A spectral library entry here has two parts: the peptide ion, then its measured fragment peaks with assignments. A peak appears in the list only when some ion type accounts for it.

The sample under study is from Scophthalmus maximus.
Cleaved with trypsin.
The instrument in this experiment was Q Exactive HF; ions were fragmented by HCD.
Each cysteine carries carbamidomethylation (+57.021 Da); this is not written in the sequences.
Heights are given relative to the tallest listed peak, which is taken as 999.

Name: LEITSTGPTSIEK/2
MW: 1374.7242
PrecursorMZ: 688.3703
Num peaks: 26
129.10 68 y1-H2O
130.09 30 y1-NH3
147.11 67 y1
173.13 32 int(SI-CO)
201.12 41 int(SI)
215.14 577 a2
243.13 999 b2
276.16 46 y2
344.18 38 int(EIT)
356.22 108 b3
389.24 24 y3
439.26 28 b4-H2O
457.27 68 b4
476.27 46 y4
558.30 24 y11-H2O²⁺
567.31 24 y11²⁺
674.37 166 y6
679.86 27 precursor-NH3²⁺
731.39 359 y7
832.44 274 y8
901.47 38 y9-H2O
919.47 544 y9
1002.50 44 y10-H2O
1020.52 755 y10
1133.60 430 y11
1262.65 37 y12
Probability correct: 99%

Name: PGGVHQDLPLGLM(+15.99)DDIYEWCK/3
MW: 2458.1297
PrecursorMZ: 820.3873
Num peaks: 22
110.07 243 H immonium
129.10 354 y1-H2O
136.08 471 Y immonium
147.11 292 y1
159.09 191 W immonium
268.16 196 int(PLG)
307.14 277 y2
402.70 180 b8²⁺
451.23 220 b9²⁺
493.22 417 y3
536.28 416 b11²⁺
622.26 237 y4
691.32 271 b7
785.32 553 y5
804.40 999 b8
828.37 322 y13²⁺
1013.44 231 y7
1014.55 349 b10
1071.55 515 b11
1128.46 417 y8
1275.51 394 y9
1445.61 172 y11
Probability correct: 99%

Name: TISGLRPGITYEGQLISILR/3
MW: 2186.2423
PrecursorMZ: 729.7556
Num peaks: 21
136.08 151 Y immonium
155.08 35 int(PG)
173.13 59 int(IS-CO)
175.12 86 y1
187.14 979 a2
201.12 46 int(IS)
215.14 211 b2
488.32 158 y4
601.40 249 y5
628.38 65 b6
714.49 156 y6
782.46 43 b8
793.93 59 b15²⁺
842.55 45 y7
899.57 226 y8
978.07 57 y18-H2O²⁺
987.06 999 y18²⁺
1028.61 81 y9
1159.66 46 b11
1191.67 48 y10
1288.68 39 b12
Probability correct: 99%